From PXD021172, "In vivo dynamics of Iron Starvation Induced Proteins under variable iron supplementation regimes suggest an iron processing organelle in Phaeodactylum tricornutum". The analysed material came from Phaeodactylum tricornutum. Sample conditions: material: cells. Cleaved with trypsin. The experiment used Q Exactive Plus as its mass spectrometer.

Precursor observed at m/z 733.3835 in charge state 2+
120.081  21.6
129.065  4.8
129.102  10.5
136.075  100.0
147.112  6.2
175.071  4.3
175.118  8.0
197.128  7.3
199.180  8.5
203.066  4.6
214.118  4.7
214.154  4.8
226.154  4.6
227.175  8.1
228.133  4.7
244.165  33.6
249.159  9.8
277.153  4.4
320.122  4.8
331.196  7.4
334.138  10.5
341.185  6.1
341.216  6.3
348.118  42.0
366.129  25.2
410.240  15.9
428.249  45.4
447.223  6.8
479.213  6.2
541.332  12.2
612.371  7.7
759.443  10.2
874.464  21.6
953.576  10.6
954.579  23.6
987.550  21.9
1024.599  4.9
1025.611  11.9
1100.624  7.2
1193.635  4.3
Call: DSYLLDFALPSPK, 0.99
Mods: none
Chemical formula: C69H104N14O21
Monoisotopic mass: 1464.7500 Da
Mass error: +1.6 ppm
Explained intensity: 81%
Bonds covered: 11 of 12
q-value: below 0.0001
Protein match: Nitrate reductase (Q5EZ46)
Measured neutral mass: 1464.752 Da
Residues whose order the peaks leave open: D1-S2
Assignments:
y1	147.112
y2	244.165
y3	331.196
y4	428.249
y5	541.332
y6	612.371
y7	759.443
y8	874.464
y9	987.550
y10	1100.624
b2	203.066
b3	366.129
b4	479.213
y1-H2O	129.102
y2-H2O	226.154
y4-H2O	410.240
b3-H2O	348.118
a2	175.071
int LL-CO	199.180
int LL	227.175
int YL-CO	249.159
int YL	277.153
int DFA	334.138
int LDFA	447.223
immonium F	120.081
immonium Y	136.075